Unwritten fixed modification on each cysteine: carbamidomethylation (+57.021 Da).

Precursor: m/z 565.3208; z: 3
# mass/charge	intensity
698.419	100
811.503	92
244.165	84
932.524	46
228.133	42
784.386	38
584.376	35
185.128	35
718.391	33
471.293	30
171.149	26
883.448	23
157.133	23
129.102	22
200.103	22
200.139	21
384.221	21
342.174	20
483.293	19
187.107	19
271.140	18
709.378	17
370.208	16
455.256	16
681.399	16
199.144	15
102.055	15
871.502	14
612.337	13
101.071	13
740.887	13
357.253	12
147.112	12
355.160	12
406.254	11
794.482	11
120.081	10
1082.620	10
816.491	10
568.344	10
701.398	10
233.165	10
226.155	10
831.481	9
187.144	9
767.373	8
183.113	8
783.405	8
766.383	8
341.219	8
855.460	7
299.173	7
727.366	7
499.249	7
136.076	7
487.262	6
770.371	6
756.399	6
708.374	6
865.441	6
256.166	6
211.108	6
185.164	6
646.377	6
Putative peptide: IAAQVEN(+0.98)GVLNINLPK - near certain
Mods: deamidation on N7
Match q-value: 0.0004
Observed mass: 1692.941 Da
What each peak is: y(1) = 147.112 | y(2) = 244.165 | y(3) = 357.253 | y(4) = 471.293 | y(5) = 584.376 | y(6) = 698.419 | y(7) = 811.503 | y(7)(2+) = 406.254 | y(10) = 1082.620 | b(2) = 185.128 | b(3) = 256.166 | b(4) = 384.221 | b(5) = 483.293 | b(6) = 612.337 | b(7) = 727.366 | b(8) = 784.386 | b(9) = 883.448 | y(1)-H2O = 129.102 | y(2)-H2O = 226.155 | y(6)-NH3 = 681.399 | y(7)-NH3 = 794.482 | b(8)-H2O = 766.383 | b(9)-H2O = 865.441 | a(2) = 157.133 | a(9) = 855.460 | int(AQ) = 200.103 | int(QV-CO) = 200.139 | int(QV) = 228.133 | int(AAQ) = 271.140 | int(AQV) = 299.173 | int(LNI) = 341.219 | int(NIN) = 342.174 | int(AAQV) = 370.208 | Imm-Q = 101.071 | Imm-E = 102.055

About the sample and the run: The peptides come from proteins digested with trypsin. Fragmentation was carried out by HCD, with Orbitrap Exploris 480 as the instrument.